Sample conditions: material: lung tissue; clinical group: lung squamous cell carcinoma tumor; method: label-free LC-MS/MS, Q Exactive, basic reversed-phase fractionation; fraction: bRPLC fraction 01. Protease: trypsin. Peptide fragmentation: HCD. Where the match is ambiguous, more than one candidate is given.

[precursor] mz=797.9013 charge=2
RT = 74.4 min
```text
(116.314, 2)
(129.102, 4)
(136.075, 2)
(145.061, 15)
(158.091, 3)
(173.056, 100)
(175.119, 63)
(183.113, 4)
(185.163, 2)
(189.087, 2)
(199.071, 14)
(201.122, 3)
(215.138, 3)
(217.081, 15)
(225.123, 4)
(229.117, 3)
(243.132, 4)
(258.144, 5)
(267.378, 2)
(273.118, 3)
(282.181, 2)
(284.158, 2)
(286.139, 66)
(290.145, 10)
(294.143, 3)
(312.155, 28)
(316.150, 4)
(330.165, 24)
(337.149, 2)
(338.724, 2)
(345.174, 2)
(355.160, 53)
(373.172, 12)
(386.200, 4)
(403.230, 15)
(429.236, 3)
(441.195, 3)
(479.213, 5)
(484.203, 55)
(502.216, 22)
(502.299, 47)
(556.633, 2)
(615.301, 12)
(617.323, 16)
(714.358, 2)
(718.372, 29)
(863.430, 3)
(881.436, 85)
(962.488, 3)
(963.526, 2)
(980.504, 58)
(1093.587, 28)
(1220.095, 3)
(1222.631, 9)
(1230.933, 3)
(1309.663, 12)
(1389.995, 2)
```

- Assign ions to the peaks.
  Y immonium: 136.08
a1: 145.06
y1-NH3: 158.09
b1: 173.06
y1: 175.12
int. LS-H2O: 183.11
int. SE-CO: 189.09
int. SE-H2O: 199.07
int. LS: 201.12
int. EL-CO: 215.14
int. SE: 217.08
int. EL-H2O: 225.12
int. LD: 229.12
int. EL: 243.13
a2: 258.14
y2-NH3: 273.12
b2: 286.14
y2: 290.15
int. LSE-H2O: 312.16
int. TDV: 316.15
int. LSE: 330.17
a3: 345.17
b3-H2O: 355.16
b3: 373.17
y3-NH3: 386.20
y3: 403.23
int. SELV: 429.24
int. VYTD: 479.21
b4-H2O: 484.20
b4: 502.22
y4: 502.30
b5: 615.30
y5: 617.32
y6: 718.37
y7-H2O: 863.43
y7: 881.44
y8-H2O: 962.49
y8: 980.50
y9: 1093.59
y10: 1222.63
y11: 1309.66

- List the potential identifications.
  [Carbamyl]-ELSELVYTDVLDR
Match confidence: confident

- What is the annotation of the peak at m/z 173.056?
  m/z: 173.056 | Ion: b1 | Description: the first residue (E), charge 1+

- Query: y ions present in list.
  y1, y2, y3, y4, y5, y6, y7, y8, y9, y10 and y11.

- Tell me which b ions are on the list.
  b1, b2, b3, b4 and b5.

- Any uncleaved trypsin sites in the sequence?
  It has none.